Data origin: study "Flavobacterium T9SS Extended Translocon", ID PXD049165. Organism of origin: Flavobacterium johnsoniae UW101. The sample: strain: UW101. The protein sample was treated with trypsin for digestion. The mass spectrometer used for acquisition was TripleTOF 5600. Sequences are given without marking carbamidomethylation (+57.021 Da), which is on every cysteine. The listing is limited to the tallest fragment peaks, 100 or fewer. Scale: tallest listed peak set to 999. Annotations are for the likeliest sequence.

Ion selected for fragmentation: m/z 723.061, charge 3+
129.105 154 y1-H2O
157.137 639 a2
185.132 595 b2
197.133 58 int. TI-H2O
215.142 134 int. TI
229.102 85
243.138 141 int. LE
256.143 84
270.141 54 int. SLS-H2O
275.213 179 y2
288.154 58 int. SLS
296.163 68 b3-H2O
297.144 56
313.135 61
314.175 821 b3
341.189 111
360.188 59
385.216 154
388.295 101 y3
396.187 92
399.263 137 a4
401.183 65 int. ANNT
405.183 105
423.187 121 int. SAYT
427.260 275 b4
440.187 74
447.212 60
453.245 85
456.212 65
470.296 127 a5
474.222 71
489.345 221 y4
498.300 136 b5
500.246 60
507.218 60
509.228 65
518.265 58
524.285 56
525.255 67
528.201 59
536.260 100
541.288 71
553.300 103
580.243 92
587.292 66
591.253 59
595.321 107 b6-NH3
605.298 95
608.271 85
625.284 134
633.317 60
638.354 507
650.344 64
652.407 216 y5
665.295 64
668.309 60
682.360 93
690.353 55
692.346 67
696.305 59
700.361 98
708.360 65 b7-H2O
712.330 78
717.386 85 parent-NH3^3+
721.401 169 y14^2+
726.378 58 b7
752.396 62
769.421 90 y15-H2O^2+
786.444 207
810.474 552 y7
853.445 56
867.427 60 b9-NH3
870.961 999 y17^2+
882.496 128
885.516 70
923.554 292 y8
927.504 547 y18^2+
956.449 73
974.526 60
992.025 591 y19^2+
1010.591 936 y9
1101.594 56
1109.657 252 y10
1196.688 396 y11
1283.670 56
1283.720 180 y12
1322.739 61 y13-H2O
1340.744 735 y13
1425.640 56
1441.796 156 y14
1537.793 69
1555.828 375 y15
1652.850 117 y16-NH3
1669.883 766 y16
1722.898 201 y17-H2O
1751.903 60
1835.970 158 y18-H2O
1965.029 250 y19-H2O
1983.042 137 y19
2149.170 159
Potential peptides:
#1 ALEIANNTGSSVSLSAYTIKK - confident, 99%
Organism: Flavobacterium johnsoniae